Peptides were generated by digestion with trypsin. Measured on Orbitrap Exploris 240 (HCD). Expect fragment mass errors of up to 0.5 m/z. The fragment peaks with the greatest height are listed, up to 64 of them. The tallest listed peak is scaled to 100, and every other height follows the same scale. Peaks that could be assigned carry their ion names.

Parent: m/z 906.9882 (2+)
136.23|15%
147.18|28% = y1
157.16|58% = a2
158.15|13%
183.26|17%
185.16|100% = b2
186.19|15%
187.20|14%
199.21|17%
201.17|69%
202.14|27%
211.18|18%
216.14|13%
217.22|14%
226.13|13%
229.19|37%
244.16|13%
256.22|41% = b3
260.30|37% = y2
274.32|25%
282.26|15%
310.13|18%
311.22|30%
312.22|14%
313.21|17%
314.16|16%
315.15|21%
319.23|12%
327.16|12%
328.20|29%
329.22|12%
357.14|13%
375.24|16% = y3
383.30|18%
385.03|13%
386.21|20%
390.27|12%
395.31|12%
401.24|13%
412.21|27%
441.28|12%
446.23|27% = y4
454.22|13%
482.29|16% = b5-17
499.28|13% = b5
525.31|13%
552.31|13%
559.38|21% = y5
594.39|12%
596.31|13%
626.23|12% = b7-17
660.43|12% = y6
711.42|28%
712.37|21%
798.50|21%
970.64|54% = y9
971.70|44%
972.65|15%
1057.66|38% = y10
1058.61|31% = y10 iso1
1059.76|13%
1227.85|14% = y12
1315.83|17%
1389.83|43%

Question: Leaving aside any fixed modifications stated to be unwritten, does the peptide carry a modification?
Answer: The answer is no.

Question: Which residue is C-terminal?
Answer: Lysine (K)

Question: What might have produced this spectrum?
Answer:
  ALAENSGLSPVNTLADIK (99%)

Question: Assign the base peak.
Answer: m/z 185.16 corresponds to b2, i.e. the first 2 residues (AL), charge 1+.